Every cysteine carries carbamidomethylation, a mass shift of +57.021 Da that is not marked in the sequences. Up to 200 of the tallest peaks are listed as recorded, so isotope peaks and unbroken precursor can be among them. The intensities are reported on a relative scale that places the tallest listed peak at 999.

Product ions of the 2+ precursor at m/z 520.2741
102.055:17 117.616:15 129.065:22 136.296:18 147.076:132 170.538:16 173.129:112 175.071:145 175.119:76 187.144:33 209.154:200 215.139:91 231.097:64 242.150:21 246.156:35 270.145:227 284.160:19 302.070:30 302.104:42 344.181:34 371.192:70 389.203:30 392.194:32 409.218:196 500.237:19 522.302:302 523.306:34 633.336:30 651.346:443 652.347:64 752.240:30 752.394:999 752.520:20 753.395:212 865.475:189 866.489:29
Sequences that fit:
* SSITEIYAR (prob. 0.99)
PTMs: none
Theoretical neutral mass: 1038.5346 Da
Share of listed intensity explained: 86%
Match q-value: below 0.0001
Neutral mass: 1038.534 Da
Peak assignments: imm(E) at 102.055, a2+ at 147.076, b2+ at 175.071, y1+ at 175.119, int(IT-CO) at 187.144, int(IT) at 215.139, int(TE) at 231.097, y2+ at 246.156, b3-H2O+ at 270.145, int(ITE) at 344.181, b4-H2O+ at 371.192, b4+ at 389.203, y3-NH3+ at 392.194, y3+ at 409.218, b5-H2O+ at 500.237, y4+ at 522.302, y4+ 13C at 523.306, y5-H2O+ at 633.336, y5+ at 651.346, y5+ 13C at 652.347, y6+ at 752.394, y6+ 13C at 753.395, y7+ at 865.475

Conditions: The sample: organism: Liquorilactobacillus hordei; strain: TMW 1.1822; material: whole culture cells; treatment: none (single culture); time: 10 hour; medium: water kefir medium. Protease: trypsin. Instrument = Q Exactive HF; fragmentation = HCD.